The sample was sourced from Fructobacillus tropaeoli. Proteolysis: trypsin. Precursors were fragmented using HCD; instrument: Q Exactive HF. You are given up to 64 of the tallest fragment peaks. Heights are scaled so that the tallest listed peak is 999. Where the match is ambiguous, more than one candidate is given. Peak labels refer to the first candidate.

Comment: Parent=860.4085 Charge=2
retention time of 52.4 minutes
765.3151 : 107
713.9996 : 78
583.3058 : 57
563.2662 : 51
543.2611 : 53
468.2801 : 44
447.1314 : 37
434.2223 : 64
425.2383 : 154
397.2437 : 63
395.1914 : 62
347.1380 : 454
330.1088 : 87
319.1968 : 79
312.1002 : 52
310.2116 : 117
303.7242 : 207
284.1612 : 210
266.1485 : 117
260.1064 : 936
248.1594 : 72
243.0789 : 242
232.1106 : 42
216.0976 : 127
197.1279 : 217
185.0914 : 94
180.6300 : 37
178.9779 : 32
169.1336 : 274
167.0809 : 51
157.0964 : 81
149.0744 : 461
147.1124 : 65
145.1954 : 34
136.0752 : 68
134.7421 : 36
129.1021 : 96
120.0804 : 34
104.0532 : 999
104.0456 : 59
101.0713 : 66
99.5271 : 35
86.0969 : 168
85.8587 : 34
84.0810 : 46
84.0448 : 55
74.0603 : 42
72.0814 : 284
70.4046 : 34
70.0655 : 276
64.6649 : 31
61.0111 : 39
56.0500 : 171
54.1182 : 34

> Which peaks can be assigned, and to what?
imm(P): 70.07
imm(V): 72.08
imm(T): 74.06
imm(E-H2O): 84.04
imm(K-NH3): 84.08
imm(L/I): 86.10
imm(Q): 101.07
imm(M): 104.05
y1-H2O+: 129.10
y1+: 147.11
internal-SP-CO: 157.10
internal-SP-H2O: 167.08
internal-PV-CO: 169.13
internal-SP: 185.09
internal-PV: 197.13
internal-QS: 216.10
a2+: 232.11
b2-NH3+: 243.08
y2+: 248.16
b2+: 260.11
internal-SPV-H2O: 266.15
internal-SPV: 284.16
internal-PVL: 310.21
y3+: 319.20
b3-NH3+: 330.11
b3+: 347.14
internal-SPVL: 397.24
internal-PVLD: 425.24
y4+: 434.22
internal-SDED: 447.13
b5+: 543.26
y5+: 563.27
y7+: 765.32

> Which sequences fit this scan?
MQSPVLDALSDEDATK [high]

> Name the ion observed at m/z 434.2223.
The identity of the m/z 434.2223 peak is y4+: the last 4 residues (DATK), charge 1+.

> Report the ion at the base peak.
You are looking at imm(M) at m/z 104.0532, which corresponds to the immonium ion of methionine.

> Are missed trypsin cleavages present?
Missed cleavages: none.